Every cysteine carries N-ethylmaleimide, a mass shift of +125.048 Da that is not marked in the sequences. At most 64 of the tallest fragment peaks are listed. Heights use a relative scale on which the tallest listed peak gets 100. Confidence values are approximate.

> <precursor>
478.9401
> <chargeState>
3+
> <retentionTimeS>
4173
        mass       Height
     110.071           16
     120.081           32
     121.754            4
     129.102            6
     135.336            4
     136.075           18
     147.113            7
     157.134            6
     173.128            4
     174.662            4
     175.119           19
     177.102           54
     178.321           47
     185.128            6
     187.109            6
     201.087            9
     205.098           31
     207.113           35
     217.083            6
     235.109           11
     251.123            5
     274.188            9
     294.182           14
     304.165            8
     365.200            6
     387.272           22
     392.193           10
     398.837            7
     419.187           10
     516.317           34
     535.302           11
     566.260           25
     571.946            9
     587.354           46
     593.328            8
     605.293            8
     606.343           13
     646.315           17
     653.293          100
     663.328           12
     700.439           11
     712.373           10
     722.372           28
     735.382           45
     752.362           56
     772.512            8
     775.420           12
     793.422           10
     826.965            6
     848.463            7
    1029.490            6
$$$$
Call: NIHAVAELAEIVR 99%
Mods: none | Monoisotopic mass: 1433.7991 Da | Precursor error: -0.4 ppm | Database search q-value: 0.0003 | Precursor neutral mass: 1433.798 Da | Order not fixed by the main ion series: N1-H3, A4-V5
Annotated peaks: y5 at 587.35 | b7 at 735.38 | y4 at 516.32 | y3 at 387.27 | y1 at 175.12 | imm(H) at 110.07 | y5++ at 294.18 | b6 at 606.34 | b5 at 535.30 | y6 at 700.44 | y2 at 274.19 | b8 at 848.46 | b3 at 365.20

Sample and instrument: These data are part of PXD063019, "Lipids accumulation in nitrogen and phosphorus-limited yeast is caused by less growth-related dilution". The study's record names Yarrowia lipolytica and Rhodotorula toruloides. Conditions of this sample: strain: IFO0880; material: cells; method: label-free data-dependent acquisition, Orbitrap Fusion Lumos. The digest was prepared with trypsin. Tandem mass spectra were obtained by HCD.